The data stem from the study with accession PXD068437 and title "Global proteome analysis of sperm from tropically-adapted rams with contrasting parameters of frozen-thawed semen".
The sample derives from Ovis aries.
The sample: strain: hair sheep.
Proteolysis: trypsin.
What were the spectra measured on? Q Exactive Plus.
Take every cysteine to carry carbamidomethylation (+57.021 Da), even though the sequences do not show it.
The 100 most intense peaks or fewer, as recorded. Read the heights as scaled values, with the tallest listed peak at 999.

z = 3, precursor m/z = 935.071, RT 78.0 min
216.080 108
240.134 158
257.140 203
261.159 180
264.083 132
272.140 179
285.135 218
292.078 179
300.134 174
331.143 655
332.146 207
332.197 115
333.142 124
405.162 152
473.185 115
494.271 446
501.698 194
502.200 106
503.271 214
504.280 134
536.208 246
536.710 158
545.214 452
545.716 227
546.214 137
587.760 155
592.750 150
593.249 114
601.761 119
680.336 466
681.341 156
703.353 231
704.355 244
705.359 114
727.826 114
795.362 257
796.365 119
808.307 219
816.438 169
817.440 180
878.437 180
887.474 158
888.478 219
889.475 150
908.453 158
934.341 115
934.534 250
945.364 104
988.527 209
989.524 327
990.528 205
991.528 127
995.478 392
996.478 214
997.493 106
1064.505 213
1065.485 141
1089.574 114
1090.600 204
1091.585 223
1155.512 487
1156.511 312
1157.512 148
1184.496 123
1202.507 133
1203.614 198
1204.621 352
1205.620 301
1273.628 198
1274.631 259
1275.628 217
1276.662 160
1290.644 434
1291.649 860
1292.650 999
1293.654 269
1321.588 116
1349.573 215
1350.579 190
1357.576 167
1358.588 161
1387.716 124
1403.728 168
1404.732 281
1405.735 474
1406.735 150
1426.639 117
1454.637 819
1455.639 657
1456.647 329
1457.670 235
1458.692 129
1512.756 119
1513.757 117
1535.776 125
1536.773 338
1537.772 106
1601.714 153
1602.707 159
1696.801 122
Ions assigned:
mz,ion
1454.637,y12
1455.639,y12 isotope
1155.512,y10
680.336,y6
545.214,b9^2
494.271,y4
995.478,y9
1456.647,y12 2nd isotope
1156.511,y10 isotope
795.362,y7
536.208,b9-H2O^2
545.716,b9^2 isotope
808.307,b6
285.135,b2
1349.573,b11
996.478,y9 isotope
257.140,a2
501.698,b8^2
1350.579,b11 isotope
1357.576,y11
1358.588,y11 isotope
1602.707,y13 isotope
908.453,y8
536.710,b9-H2O^2 isotope
681.341,y6 isotope
1601.714,y13
592.750,b10-H2O^2
1157.512,y10 2nd isotope
546.214,internal CTFH
1202.507,b10
1184.496,b10-H2O
601.761,b10^2
796.365,y7 isotope
473.185,b7^2
727.826,y12^2
593.249,b10-H2O^2 isotope
502.200,b8^2 isotope
945.364,b7
Peptide call: HFDCTFHGSIFPW[Oxidation]CSLDADYVGR
Confidence in the match: high, 90%
Modified residues: oxidation on W13; Chemical formula: C126H171N33O37S2; Matched intensity: 40%; Precursor neutral mass: 2802.191 Da; Residues whose order the peaks leave open: H1-F2, D3-F6, A18-D19, Y20-R23